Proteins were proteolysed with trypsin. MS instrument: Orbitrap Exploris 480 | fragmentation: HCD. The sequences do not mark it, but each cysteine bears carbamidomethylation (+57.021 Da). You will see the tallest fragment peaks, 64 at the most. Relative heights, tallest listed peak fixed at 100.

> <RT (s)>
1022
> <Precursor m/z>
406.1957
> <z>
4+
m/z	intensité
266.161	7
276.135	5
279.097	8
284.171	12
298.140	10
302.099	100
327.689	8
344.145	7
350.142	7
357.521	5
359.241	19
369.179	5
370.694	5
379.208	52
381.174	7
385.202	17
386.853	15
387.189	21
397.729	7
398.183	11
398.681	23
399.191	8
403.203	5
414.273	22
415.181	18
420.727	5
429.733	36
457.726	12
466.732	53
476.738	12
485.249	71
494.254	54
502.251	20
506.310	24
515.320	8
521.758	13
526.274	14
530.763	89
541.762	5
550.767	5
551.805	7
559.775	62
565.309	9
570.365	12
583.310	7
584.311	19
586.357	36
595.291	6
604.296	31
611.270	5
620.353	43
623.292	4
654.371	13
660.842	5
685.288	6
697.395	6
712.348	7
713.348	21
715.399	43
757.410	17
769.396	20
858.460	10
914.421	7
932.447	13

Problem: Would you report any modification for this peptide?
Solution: No, none to report.

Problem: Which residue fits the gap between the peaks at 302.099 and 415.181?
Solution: Observed difference: 113.082. Matching residue: leucine or isoleucine (L/I). Residue mass: 113.084.

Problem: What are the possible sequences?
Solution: ADDLFGAYDKNQHK [firm, 99%]

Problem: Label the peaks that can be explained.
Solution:
266.161  y2-H2O
276.135  internal FGA
284.171  y2
302.099  b3
327.689  y5++
344.145  internal DDL
385.202  y6++
387.189  a4
403.203  y10+++
415.181  b4
457.726  y7-H2O++
466.732  y7++
502.251  y8++
521.758  y9-H2O++
526.274  y4
530.763  y9++
595.291  y10-H2O++
604.296  y10++
654.371  y5
660.842  y11++
769.396  y6
932.447  y7